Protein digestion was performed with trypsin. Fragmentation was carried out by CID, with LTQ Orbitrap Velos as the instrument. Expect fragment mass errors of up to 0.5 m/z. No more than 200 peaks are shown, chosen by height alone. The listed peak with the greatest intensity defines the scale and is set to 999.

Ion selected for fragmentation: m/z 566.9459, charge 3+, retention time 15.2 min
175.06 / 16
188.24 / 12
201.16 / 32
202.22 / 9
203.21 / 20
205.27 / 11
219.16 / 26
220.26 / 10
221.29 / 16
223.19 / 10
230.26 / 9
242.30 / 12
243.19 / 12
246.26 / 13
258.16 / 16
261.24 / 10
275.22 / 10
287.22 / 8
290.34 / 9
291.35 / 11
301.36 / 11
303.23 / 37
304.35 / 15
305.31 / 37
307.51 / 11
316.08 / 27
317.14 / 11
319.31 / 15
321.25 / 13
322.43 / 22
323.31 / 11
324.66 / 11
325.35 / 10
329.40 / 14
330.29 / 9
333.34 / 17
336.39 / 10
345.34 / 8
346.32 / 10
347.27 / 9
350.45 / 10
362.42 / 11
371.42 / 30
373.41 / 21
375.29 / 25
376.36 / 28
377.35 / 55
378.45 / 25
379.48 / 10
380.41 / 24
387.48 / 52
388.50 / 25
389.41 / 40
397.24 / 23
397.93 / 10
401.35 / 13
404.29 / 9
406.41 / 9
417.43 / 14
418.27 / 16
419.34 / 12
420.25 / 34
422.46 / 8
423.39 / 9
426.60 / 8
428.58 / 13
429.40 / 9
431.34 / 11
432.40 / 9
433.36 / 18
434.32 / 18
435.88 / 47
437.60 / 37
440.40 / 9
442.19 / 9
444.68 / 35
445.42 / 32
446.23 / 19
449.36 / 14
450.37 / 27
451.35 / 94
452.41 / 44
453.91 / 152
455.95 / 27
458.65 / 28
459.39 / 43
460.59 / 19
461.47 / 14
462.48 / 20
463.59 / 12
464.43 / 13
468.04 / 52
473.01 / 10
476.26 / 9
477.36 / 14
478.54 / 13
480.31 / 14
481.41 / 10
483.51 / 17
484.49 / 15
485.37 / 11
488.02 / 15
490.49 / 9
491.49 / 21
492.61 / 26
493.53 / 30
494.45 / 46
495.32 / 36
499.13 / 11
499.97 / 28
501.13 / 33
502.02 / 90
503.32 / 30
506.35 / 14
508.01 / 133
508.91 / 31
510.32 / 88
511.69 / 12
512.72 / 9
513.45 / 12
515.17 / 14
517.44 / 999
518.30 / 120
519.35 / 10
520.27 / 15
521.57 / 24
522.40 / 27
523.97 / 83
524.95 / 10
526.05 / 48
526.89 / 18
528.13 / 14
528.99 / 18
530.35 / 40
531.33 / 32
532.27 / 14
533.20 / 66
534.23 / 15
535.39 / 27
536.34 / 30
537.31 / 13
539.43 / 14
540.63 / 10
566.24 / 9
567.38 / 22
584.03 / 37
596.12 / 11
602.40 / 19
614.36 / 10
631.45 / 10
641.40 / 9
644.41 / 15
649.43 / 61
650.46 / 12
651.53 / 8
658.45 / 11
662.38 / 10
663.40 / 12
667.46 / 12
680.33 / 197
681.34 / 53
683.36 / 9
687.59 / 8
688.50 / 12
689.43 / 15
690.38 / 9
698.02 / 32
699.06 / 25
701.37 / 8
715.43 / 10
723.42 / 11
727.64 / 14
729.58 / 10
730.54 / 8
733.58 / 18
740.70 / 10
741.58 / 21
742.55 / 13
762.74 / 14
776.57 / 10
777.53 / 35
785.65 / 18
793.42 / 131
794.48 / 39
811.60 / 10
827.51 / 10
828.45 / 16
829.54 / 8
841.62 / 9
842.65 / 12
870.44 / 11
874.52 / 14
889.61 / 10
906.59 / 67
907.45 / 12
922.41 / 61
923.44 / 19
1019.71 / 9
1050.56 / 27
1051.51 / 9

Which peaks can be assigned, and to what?
303.23: y2+ +QR, 533.20: y4+ +DD, 680.33: y5+ +M(+15.99), 793.42: y6+ +I, 397.24: y6++, 922.41: y7+ +E, 1050.56: y8+ +Q, 523.97: y10+++ +SK(+304.21), 649.43: b3+ +(+42.01)-SSK(+304.21), 777.53: b4+ +Q, 906.59: b5+ +E, 453.91: b5++, 510.32: b6++ +I, 534.23: y4+ 13C, 650.46: b3+ 13C, 681.34: y5+ 13C, 794.48: y6+ 13C, 907.45: b5+ 13C, 923.44: y7+ 13C, 1051.51: y8+ 13C

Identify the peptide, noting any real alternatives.
(+42.01)-SSK(+304.21)QEIM(+15.99)DDQR
Chance of being right: 99%

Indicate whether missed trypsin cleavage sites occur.
Yes, 1: after K3.

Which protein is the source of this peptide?
ESF1 homolog (Esf1, Q76MT4, Rattus norvegicus), residues 2 to 12.

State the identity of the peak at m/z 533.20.
It is y4+ at m/z 533.20: the last 4 residues (DDQR), charge 1+.

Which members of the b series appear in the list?
b3, b4, b5 and b6.